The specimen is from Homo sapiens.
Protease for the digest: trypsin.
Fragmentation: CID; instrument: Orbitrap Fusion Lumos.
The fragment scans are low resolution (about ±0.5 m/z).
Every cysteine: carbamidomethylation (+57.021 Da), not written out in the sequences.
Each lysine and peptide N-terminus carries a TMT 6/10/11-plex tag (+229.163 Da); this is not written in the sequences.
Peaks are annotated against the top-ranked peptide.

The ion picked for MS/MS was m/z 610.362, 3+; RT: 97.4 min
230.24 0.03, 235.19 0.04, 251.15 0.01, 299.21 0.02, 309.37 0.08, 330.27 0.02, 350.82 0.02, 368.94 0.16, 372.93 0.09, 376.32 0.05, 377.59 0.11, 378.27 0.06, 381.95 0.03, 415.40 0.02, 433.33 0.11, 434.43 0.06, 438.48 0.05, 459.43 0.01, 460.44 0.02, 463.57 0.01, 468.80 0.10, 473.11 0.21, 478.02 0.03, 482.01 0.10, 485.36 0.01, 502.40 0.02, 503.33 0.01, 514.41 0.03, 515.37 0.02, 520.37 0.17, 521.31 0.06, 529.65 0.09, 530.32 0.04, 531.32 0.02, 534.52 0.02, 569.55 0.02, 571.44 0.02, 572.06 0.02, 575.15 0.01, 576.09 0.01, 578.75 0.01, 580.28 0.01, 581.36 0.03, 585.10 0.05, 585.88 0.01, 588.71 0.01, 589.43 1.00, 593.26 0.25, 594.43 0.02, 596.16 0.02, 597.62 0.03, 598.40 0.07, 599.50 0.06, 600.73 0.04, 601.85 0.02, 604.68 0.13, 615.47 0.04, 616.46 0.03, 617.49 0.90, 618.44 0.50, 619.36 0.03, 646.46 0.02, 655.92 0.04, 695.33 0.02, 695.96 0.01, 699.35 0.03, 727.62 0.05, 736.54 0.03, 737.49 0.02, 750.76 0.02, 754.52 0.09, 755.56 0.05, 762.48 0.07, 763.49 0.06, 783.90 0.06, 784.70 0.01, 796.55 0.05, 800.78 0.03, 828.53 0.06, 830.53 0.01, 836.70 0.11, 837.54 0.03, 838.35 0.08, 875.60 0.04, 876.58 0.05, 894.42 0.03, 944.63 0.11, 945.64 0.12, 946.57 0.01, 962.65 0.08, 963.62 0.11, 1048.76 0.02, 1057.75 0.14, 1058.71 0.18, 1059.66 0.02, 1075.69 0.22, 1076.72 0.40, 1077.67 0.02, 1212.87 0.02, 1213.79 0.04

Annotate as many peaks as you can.
| m/z | ion |
|---|---|
| 376.32 | y1 |
| 433.33 | y2 |
| 438.48 | b6++ |
| 468.80 | y7-H2O++ |
| 478.02 | y7++ |
| 482.01 | b7++ |
| 514.41 | b3 |
| 520.37 | y3 |
| 521.31 | y3 13C |
| 529.65 | b8-H2O++ |
| 604.68 | precursor-H2O+++ |
| 615.47 | b4 |
| 617.49 | y4 |
| 727.62 | b12++ |
| 736.54 | y5-H2O |
| 737.49 | y5-H2O 13C |
| 754.52 | y5 |
| 755.56 | y5 13C |
| 762.48 | b5 |
| 875.60 | b6 |
| 944.63 | b7-H2O |
| 962.65 | b7 |
| 1057.75 | b8-H2O |
| 1058.71 | b8-NH3 |
| 1059.66 | b8-NH3 13C |
| 1075.69 | b8 |
| 1212.87 | b9 |

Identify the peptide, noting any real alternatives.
{"GQVTFLSIHPSGK": 0.99}

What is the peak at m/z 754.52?
For m/z 754.52, the assignment is y5: the last 5 residues (HPSGK), charge 1+.

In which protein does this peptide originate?
p21-activated protein kinase-interacting protein 1 (PAK1IP1, Q9NWT1), residues 124 to 136.